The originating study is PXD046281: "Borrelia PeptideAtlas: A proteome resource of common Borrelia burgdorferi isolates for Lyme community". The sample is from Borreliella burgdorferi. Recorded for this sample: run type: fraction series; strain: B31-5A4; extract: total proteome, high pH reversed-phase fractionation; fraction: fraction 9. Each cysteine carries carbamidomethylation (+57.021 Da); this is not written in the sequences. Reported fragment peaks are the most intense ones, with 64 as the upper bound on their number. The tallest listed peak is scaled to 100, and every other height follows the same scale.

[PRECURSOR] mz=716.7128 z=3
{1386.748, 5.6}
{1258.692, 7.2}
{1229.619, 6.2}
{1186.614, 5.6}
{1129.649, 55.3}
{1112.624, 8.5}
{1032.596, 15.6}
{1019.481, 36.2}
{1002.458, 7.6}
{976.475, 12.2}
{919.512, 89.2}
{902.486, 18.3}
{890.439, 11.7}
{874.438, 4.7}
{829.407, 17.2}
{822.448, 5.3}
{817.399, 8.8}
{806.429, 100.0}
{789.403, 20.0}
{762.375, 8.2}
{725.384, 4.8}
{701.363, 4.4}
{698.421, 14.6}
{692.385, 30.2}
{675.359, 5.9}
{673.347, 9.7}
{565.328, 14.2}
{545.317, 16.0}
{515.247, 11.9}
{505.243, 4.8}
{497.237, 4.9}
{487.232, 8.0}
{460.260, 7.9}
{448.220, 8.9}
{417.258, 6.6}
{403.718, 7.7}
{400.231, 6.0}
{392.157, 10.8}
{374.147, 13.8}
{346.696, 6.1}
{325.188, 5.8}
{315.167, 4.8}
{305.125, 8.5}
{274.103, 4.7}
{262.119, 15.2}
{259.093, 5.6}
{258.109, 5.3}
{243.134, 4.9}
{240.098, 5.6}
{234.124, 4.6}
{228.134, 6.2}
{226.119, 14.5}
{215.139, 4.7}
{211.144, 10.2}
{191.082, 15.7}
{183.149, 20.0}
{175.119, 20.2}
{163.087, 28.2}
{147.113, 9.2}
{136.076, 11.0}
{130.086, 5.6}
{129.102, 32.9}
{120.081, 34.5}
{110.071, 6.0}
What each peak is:
y1+ +R	175.12
y3+ +NK	417.26
y4+ +Q	545.32
y5+ +F	692.39
y5++	346.70
y6+ +N	806.43
y6++	403.72
y7+ +I	919.51
y7++	460.26
y8+ +I	1032.60
y9+ +P	1129.65
y9++	565.33
y10+ +E	1258.69
y11+ +Q	1386.75
y13++ +KE	822.45
b6+	762.38
y3-NH3+	400.23
y5-NH3+	675.36
y6-NH3+	789.40
y7-NH3+	902.49
y9-NH3+	1112.62
internal PI-CO	183.15
internal PI	211.14
internal IN	228.13
internal NF-CO	234.12
internal EQ-H2O	240.10
internal EQ	258.11
internal NF	262.12
internal KEQE	515.25
immonium F	120.08
Potential peptides:
- [Acetyl]-FN[Deamidated]SLKEQEPIINFQNKR: probable
Elemental formula: C96H150N26O30 | Monoisotopic mass: 2147.1011 Da | Explained intensity: 61% | Order not shown by the fragments: F1-L4, K5-E6, N15-K16